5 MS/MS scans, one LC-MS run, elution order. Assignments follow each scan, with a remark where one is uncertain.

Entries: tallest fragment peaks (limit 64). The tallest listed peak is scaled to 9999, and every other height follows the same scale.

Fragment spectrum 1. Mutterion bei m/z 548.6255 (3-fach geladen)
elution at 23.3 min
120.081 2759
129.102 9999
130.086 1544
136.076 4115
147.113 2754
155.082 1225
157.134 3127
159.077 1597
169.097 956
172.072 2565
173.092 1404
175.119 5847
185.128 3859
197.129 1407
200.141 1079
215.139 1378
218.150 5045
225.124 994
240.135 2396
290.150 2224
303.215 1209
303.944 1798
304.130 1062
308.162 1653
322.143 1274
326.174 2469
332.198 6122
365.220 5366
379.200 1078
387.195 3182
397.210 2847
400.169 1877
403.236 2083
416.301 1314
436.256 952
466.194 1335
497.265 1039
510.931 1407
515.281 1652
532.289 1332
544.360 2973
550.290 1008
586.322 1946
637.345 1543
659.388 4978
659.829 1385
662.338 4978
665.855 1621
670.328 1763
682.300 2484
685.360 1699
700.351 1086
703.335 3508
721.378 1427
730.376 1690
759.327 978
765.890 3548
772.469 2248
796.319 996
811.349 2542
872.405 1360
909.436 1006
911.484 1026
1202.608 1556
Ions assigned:
mz,ion
175.12,y1
659.39,y5
185.13,b2
765.89,y12++
157.13,a2
544.36,y4
772.47,y6
730.38,y11++
665.86,y10++
1202.61,y9
721.38,y11-H2O++
510.93,y12+++
872.41,b7
416.30,y3
303.22,y2
200.14,y3-NH3++
Call: IAEKDEE(cam)IDQLKR
Probability: 30%
Next best: IAEKDE(cam)EIDQLKR [20%]; IAEKD(cam)EEIDQLKR [20%]; IAEK(cam)DEEIDQLKR [5%]
The peaks do not settle the modification site.
Observed mass: 1642.855 Da

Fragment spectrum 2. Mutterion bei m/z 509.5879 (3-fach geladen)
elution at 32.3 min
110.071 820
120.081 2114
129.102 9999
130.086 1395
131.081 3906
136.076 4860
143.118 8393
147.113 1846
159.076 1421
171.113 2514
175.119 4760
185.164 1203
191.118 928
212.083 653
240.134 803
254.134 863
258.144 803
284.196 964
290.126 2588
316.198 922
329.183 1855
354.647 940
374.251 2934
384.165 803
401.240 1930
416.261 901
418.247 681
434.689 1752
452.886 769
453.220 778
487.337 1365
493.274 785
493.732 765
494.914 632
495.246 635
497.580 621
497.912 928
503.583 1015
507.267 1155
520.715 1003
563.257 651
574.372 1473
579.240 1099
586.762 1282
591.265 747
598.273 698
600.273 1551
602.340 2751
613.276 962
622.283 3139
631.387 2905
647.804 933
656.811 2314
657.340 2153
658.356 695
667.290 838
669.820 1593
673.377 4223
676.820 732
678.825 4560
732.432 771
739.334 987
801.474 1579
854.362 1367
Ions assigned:
mz,ion
143.12,a2
175.12,y1
678.83,y13++
622.28,y12++
374.25,y3
631.39,y6
171.11,b2
329.18,int GSIA
669.82,y13-H2O++
574.37,y5
487.34,y4
586.76,y11++
579.24,b6
503.58,precursor-H2O+++
284.20,b3
613.28,y12-H2O++
316.20,y6++
258.14,int GSI
240.13,int GSI-H2O
453.22,y13+++ iso1
732.43,y7
452.89,y13+++
676.82,b14++
Call: GILAADESTGSIAKR, carrying a calcium ion in place of two protons (+37.947 Da) at an undetermined site
Probability: 90%
Observed mass: 1525.742 Da

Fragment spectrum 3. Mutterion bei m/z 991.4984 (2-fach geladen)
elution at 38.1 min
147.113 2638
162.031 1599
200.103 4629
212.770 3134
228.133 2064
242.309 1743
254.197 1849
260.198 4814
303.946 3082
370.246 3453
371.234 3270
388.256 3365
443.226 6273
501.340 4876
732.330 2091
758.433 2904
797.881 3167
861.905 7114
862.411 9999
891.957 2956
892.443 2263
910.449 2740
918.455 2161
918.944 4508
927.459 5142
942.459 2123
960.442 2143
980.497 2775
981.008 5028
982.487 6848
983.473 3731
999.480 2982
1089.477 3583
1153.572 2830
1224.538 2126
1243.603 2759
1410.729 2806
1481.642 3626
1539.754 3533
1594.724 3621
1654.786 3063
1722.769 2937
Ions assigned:
mz,ion
862.41,b14++ iso1
861.91,b14++
982.49,precursor-H2O++
443.23,b4
501.34,y4
260.20,y2
200.10,b2
1481.64,b12
1594.72,b13
1539.75,y12
370.25,y3-H2O
388.26,y3
371.23,y3-NH3
797.88,b13++
1654.79,y13
891.96,y14++
1722.77,b14
758.43,y6
1153.57,y9
1410.73,y11
147.11,y1
918.46,b15++
960.44,b8
1224.54,b10
732.33,b12-H2O++
Call: AQKDEEKMEIQEIQLK plus a sodium ion in place of a proton (+21.982 Da), site not determined
Probability: 90%
Protein match: Tropomyosin alpha-1 chain (Tpm1, P58771)
Position in protein: 134-149
Protein's organism: Mus musculus
Observed mass: 1980.982 Da

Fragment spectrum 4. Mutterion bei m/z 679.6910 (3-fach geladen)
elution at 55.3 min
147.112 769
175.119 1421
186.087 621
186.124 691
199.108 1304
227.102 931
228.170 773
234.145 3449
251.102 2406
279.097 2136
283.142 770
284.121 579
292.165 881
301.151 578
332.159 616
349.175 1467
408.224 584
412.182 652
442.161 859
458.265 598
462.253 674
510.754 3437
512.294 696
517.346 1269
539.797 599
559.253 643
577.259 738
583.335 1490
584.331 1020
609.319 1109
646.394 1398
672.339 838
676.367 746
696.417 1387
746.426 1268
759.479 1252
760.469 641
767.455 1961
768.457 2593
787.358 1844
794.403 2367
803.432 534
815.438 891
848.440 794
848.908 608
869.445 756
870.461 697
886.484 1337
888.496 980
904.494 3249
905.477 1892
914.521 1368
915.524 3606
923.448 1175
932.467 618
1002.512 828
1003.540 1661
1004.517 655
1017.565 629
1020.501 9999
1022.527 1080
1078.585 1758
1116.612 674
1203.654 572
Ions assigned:
mz,ion
1003.54,y8
175.12,y1
646.39,y5
517.35,y4
759.48,y6
923.45,b16-NH3++
848.44,y14++
228.17,b2
1116.61,y9
1203.65,y10
Call: VKNAYEESLDQ(deam)LETLKR
Probability: 85%
Formula: C88H145N23O32
Monoisotopic mass: 2036.0426 Da
Explained intensity: 13%
Bonds covered: 9 of 16
Protein match: Myosin-4 (Myh4, Q5SX39)
Position in protein: 1488-1504
Protein's organism: Mus musculus
Observed mass: 2036.051 Da

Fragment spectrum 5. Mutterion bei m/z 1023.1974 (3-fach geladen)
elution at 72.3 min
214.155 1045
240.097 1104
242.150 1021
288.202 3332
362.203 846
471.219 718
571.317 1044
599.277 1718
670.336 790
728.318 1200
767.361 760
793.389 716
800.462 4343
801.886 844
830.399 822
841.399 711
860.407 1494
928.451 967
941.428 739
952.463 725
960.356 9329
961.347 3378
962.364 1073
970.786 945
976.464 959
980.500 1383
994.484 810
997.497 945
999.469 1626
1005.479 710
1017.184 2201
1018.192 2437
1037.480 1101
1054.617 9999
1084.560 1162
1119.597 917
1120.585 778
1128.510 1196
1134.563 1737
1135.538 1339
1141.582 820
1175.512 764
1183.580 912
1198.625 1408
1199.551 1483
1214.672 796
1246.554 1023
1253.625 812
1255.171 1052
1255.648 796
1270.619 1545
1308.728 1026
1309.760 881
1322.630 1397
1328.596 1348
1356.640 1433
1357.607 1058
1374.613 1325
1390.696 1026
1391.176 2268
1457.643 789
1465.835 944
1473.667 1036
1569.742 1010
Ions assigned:
mz,ion
1054.62,y19++
960.36,b9
800.46,y7
288.20,y2
1017.18,precursor-H2O+++
1134.56,b21++
571.32,y5
1390.70,b26++
242.15,int AVA
976.46,b18-NH3++
1465.84,y14
841.40,b15-H2O++
Call: EATESFASDPILYRPVAVALDTKGPEIR with a sodium ion in place of a proton (+21.982 Da); the site is not settled
Probability: 40%
Next best: KQLEVEKLELQSALEEAEASLEHEEGK at M+1 [20%]
The evidence is split between these peptides.
Observed mass: 3066.570 Da

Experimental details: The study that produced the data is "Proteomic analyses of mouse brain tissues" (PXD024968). The sample analysed here came from Mus musculus. Proteolysis: trypsin. Spectra from Q Exactive HF, fragmentation method HCD.